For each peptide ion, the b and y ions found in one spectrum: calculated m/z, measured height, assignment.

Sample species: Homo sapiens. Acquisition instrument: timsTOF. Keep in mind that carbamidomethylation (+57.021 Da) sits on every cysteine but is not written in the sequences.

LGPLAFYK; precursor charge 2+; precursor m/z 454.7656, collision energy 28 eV
peak 268.166 26 "b3"
peak 310.176 44 "y2"
peak 457.245 29 "y3"
peak 528.282 78 "y4"
peak 641.366 48 "y5"
peak 738.419 47 "y6"
peak 795.440 100 "y7"

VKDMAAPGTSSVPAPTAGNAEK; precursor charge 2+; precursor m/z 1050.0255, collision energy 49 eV
peak 461.235 62 "y4"
peak 518.257 66 "y5"
peak 545.275 100 "b5"
peak 616.312 50 "b6"
peak 690.342 57 "y7"
peak 787.394 44 "y8"
peak 871.434 50 "b9"
peak 955.484 19 "y10"
peak 958.466 20 "b10"

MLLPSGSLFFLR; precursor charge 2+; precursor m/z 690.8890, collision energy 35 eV
peak 245.132 87 "b2"
peak 358.216 45 "b3"
peak 582.340 37 "y4"
peak 686.354 51 "b7"
peak 695.424 69 "y5"
peak 782.456 29 "y6"
peak 839.477 95 "y7"
peak 926.509 92 "y8"
peak 1023.562 100 "y9"

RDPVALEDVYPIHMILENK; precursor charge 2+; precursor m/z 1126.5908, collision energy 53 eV
peak 272.135 100 "b2"
peak 616.366 81 "y5"
peak 747.407 80 "y6"
peak 781.420 30 "b7"
peak 896.447 54 "b8"
peak 995.516 92 "b9"
peak 1158.579 71 "b10"

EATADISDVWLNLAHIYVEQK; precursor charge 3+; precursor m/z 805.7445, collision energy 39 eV
peak 302.135 25 "b3"
peak 404.214 34 "y3"
peak 488.199 52 "b5"
peak 503.282 47 "y4"
peak 601.283 69 "b6"
peak 607.830 19 "y10^2"
peak 666.346 27 "y5"
peak 757.412 57 "y12^2"
peak 803.342 100 "b8"
peak 864.459 68 "y14^2"
peak 902.410 40 "b9"
peak 907.975 57 "y15^2"
peak 916.489 61 "y7"
peak 964.517 41 "y16^2"
peak 1022.031 63 "y17^2"
peak 1108.073 49 "y19^2"
peak 1327.737 26 "y11"